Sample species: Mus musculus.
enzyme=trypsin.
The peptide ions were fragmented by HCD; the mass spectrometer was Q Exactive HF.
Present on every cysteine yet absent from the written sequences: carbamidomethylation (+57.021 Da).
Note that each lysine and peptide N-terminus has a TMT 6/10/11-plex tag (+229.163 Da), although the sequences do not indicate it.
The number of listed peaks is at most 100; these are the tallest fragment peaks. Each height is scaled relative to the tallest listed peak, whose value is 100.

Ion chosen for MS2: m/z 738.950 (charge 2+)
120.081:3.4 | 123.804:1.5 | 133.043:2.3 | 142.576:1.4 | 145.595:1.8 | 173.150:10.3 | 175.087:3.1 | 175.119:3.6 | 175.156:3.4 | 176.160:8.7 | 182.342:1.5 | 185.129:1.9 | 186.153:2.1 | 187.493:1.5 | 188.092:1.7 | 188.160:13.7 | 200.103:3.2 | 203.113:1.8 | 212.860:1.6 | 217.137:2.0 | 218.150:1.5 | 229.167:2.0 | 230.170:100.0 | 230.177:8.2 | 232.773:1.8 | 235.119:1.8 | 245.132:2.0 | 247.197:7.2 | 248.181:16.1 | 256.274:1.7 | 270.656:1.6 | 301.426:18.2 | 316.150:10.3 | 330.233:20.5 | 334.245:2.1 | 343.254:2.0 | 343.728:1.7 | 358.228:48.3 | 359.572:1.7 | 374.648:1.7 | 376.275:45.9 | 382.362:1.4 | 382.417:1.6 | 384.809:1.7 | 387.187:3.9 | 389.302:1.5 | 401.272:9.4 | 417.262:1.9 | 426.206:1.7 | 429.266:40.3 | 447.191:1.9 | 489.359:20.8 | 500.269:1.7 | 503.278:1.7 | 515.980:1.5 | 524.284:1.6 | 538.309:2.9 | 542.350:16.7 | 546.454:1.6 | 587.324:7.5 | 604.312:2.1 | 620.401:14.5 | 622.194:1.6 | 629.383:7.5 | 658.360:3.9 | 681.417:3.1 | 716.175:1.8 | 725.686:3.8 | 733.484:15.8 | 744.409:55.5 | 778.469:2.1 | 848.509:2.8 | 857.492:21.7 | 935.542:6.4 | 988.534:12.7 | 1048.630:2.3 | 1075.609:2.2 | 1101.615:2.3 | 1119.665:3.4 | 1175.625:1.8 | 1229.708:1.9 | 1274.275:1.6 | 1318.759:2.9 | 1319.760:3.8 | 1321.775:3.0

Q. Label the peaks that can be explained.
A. 185.129 (internal AL), 217.137 (internal LM-CO), 230.170 (cleaved tag), 245.132 (internal LM), 316.150 (internal LSD), 330.233 (a1), 358.228 (b1), 376.275 (y1), 387.187 (internal ALSD), 401.272 (a2), 429.266 (b2), 447.191 (internal SDLM), 489.359 (y2), 542.350 (b3), 620.401 (y3), 629.383 (b4), 733.484 (y4), 744.409 (b5), 848.509 (y5), 857.492 (b6), 935.542 (y6), 988.534 (b7), 1048.630 (y7), 1101.615 (b8), 1119.665 (y8)

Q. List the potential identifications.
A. QALSDLMIK (99%)